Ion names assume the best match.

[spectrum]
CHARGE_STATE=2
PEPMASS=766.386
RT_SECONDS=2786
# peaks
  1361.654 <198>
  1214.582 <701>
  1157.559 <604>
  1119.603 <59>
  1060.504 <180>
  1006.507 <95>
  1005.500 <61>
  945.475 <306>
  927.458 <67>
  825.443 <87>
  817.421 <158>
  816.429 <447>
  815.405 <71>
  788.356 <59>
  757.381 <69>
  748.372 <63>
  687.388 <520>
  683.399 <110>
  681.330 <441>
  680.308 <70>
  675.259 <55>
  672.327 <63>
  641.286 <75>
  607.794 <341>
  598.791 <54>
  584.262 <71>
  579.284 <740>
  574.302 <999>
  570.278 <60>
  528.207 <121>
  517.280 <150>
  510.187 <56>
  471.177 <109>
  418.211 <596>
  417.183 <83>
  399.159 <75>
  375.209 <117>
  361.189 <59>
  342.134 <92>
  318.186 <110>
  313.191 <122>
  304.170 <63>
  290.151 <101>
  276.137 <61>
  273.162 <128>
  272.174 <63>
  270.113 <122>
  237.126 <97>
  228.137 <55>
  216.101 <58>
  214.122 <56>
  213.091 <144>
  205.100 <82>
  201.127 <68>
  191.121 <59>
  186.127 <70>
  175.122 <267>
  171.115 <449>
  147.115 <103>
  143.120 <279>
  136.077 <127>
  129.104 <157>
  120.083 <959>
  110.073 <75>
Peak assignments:
120.083 → Imm-F
143.120 → a2
171.115 → b2
175.122 → y1
205.100 → int FG
213.091 → int PD
214.122 → int GVG
228.137 → int VGA
270.113 → int GPD
276.137 → int AFG
290.151 → y2
318.186 → b3
342.134 → int PDE
361.189 → y3
375.209 → b4
399.159 → int GPDE
417.183 → int FGPD
418.211 → y4
471.177 → int PDEE
517.280 → y5
570.278 → y11-H2O²⁺
574.302 → y6
579.284 → y11²⁺
584.262 → int PDEEI
598.791 → y12-H2O²⁺
607.794 → y12²⁺
641.286 → int PDEEIG
672.327 → y13-H2O²⁺
681.330 → y13²⁺
687.388 → y7
757.381 → precursor-H2O²⁺
816.429 → y8
927.458 → y9-H2O
945.475 → y9
1060.504 → y10
1157.559 → y11
1214.582 → y12
1361.654 → y13
Proposed peptide: VAFGPDEEIGVGADR (confidence 0.99)
Chemical formula: C66H102N18O24
Bond coverage: 13 of 14
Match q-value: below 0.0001
Source protein: Peptidase T (pepT, A0A2R8A0R2)
Protein positions: 170-184
Order not fixed by the main ion series: V1-A2

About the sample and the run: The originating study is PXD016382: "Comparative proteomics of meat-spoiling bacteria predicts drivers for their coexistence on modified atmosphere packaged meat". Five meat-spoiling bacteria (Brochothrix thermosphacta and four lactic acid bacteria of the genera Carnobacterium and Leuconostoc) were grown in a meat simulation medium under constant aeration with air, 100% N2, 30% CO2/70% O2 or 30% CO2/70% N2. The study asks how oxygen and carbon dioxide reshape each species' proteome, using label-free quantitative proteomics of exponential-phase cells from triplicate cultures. Experimental condition: material: bacterial cells; medium: meat simulation medium; time: exponential growth phase. Proteolysis: trypsin. Fragmentation by HCD; spectra measured on Q Exactive HF-X.